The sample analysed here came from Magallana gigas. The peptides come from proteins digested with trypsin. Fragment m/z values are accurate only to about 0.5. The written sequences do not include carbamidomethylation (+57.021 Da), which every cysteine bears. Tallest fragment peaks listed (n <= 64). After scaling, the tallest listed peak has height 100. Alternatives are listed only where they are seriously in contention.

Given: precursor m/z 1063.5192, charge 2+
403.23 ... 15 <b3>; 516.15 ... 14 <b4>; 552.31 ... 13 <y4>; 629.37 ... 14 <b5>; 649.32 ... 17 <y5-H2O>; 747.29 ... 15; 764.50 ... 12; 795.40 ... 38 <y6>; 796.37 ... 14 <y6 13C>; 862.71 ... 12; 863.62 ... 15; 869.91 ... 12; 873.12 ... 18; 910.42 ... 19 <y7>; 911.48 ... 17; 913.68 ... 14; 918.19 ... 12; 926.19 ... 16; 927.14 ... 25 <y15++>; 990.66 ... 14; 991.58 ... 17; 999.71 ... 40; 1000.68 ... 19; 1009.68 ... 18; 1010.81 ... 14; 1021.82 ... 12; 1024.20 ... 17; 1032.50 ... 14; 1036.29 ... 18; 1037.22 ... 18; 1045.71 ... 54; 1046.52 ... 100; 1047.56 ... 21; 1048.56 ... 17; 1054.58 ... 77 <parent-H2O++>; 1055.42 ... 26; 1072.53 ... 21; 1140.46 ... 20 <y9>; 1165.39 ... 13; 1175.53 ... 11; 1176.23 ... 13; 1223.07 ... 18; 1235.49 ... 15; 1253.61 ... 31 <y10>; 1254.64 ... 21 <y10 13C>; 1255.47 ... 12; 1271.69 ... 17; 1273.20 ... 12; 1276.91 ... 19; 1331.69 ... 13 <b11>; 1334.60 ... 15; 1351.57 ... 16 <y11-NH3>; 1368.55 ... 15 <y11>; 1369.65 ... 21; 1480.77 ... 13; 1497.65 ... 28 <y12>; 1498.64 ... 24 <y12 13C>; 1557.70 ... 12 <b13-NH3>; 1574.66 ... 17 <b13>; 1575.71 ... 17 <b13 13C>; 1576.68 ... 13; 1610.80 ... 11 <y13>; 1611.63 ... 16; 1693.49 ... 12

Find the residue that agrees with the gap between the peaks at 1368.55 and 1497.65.
Gap: 129.10 | Match: glutamate (E) | Residue mass: 129.04

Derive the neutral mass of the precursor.
2125.024 Da, found by subtracting 1.00728 from the m/z and multiplying the difference by 2.

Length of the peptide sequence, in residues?
Residues: 17.

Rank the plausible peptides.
{"CIELIEDLTEDKDNYKK": "99%"}